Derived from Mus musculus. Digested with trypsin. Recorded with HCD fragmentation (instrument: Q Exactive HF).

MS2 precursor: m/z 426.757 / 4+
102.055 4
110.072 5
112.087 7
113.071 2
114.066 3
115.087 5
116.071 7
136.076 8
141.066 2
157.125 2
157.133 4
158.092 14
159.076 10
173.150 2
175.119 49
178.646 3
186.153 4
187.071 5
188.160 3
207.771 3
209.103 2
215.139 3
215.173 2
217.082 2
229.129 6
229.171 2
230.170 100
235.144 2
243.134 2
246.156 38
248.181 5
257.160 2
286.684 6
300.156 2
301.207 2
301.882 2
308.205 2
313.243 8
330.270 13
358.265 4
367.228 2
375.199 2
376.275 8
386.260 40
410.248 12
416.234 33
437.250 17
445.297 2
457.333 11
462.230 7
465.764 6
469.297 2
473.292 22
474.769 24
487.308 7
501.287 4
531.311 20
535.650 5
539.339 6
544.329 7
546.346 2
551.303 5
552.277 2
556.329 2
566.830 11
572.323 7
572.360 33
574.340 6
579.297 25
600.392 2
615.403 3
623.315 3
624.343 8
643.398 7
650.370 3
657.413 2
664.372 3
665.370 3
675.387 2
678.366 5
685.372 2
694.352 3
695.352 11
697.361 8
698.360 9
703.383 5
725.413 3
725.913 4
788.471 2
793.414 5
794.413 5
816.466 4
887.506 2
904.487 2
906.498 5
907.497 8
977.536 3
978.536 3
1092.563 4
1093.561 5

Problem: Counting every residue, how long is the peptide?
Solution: A total of 11 residues.

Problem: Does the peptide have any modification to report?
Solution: Yes. Mods: a TMT 6/10/11-plex tag on K2 and a TMT 6/10/11-plex tag on K7.

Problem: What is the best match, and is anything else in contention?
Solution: VK[TMT6plex]DALEK[TMT6plex]SEAR
Probability correct: 99%

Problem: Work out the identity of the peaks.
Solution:
ion	m/z
y1	175.119
y2	246.156
y3	375.199
y4	462.230
y5++	410.248
y6++	474.769
y7++	531.311
y8++	566.830
y9++	624.343
y10+++	535.650
b2	457.333
b2++	229.171
b3	572.360
b3++	286.684
b4	643.398
y1-NH3	158.092
y2-NH3	229.129
y6-H2O++	465.764
a4	615.403
internal DAL	300.156
internal K[TMT6plex]DA	544.329
internal EK[TMT6plex]S-H2O	556.329
internal EK[TMT6plex]S	574.340
internal LEK[TMT6plex]	600.392
internal K[TMT6plex]DAL	657.413
internal EK[TMT6plex]SE	703.383
immonium E	102.055
immonium R-NH3	112.087
whole tag	230.170

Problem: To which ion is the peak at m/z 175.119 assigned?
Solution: The identity of the m/z 175.119 peak is y1: the last residue (R), charge 1+.

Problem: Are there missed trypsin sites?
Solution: Yes: after K2 and K7 (2 in all).

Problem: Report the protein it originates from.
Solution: Myosin-6 (Myh6, Q02566), residues 861 to 871; it is shared, with other genes numbering 1.

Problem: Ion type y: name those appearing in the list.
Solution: y1, y2, y3, y4, y5, y6, y7, y8, y9 and y10.